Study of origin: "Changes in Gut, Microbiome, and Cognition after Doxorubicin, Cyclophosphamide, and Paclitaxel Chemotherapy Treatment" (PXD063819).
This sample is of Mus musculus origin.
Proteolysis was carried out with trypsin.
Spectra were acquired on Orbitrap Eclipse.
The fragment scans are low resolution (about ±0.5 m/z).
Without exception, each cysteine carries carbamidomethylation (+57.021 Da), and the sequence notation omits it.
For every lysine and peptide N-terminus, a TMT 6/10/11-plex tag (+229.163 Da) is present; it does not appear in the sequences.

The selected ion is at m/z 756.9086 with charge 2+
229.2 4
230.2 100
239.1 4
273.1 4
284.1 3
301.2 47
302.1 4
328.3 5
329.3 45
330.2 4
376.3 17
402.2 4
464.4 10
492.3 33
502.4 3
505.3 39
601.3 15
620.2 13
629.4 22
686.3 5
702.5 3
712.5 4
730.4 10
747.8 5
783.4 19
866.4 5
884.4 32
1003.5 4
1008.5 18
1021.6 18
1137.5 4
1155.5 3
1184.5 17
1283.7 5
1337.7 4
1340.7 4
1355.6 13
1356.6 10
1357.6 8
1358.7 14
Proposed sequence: VYHTYDEK
P(correct): 0.99
Next best: none found
Theoretical neutral mass: 1511.8026 Da; Precursor mass error: +0.0 ppm; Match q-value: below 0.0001; Protein: Lactase/phlorizin hydrolase (Lct, F8VPT3); Residues: 1107-1114; Order not fixed by the main ion series: none
Matched peaks: y1 (376.3), y2 (505.3), y3 (620.2), y4 (783.4), y5 (884.4), y6 (1021.6), y7 (1184.5), b1 (329.3), b2 (492.3), b3 (629.4), b4 (730.4), b6 (1008.5), b7 (1137.5), y5-H2O (866.4), y6-H2O (1003.5), y6-H2O²⁺ (502.4), b4-H2O (712.5), a1 (301.2), a2 (464.4), a3 (601.3), a4 (702.5), precursor-H2O²⁺ (747.8)